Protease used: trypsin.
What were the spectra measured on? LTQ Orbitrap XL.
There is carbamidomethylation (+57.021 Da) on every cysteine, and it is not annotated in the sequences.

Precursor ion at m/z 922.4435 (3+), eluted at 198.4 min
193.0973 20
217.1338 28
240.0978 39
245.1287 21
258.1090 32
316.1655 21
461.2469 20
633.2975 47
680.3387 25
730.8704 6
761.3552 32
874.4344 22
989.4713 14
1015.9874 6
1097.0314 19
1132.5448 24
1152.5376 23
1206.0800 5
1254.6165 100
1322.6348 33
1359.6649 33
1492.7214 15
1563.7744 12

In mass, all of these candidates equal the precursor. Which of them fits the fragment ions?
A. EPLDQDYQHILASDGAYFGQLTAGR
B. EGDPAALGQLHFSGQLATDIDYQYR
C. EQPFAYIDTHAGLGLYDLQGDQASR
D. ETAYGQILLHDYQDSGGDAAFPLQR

Option C, EQPFAYIDTHAGLGLYDLQGDQASR.

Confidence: 0.95
Labelled peaks: 240.0978: b2-H2O, 245.1287: y2-NH3, 258.1090: b2, 316.1655: y3-NH3, 461.2469: y4, 633.2975: y6, 761.3552: y7, 874.4344: y8, 989.4713: y9, 1097.0314: y20++, 1132.5448: y21++, 1152.5376: y10, 1206.0800: y22++, 1254.6165: y23++, 1322.6348: y12, 1492.7214: y14, 1563.7744: y15